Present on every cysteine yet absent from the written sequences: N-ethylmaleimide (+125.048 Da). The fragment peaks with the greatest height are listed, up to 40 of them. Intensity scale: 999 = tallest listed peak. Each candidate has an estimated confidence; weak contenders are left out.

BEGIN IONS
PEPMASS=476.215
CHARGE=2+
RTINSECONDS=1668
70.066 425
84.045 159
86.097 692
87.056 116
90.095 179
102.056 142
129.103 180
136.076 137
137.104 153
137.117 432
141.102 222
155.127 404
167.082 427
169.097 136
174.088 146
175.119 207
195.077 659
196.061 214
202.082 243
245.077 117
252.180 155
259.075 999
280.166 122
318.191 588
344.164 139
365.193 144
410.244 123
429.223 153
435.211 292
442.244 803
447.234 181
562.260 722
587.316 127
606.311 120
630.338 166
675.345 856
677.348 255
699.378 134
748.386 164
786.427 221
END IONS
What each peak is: 155.127 is y1 +K(+8); 318.191 is y2 +Y; 447.234 is y3 +E; 562.260 is y4 +D; 675.345 is y5 +I; 137.117 is y1-H2O; 429.223 is y3-H2O; 259.075 is b2-H2O; 102.056 is a1; 245.077 is internal DE; 84.045 is immonium E-H2O; 86.097 is immonium L/I; 136.076 is immonium Y
Putative peptide: EM(ox)IDEYK(+8)
Confidence in the match: almost certain
Mods: oxidation on M2 and a heavy SILAC label on K7 | Elemental formula: C34[13C]6H62N6[15N]2O16S | Intensity explained: 47% | Cleavages seen: 5 of 6 | Measured neutral mass: 950.415 Da

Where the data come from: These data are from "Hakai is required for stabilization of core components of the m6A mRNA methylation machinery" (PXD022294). Sample from Drosophila melanogaster. Recorded for this sample: strain: S2R+; material: cells; silac mix: Hakai knockdown (heavy) vs lacZ control knockdown (light), forward. The proteins underwent trypsin digestion. Instrument: Q Exactive Plus; fragmentation: HCD.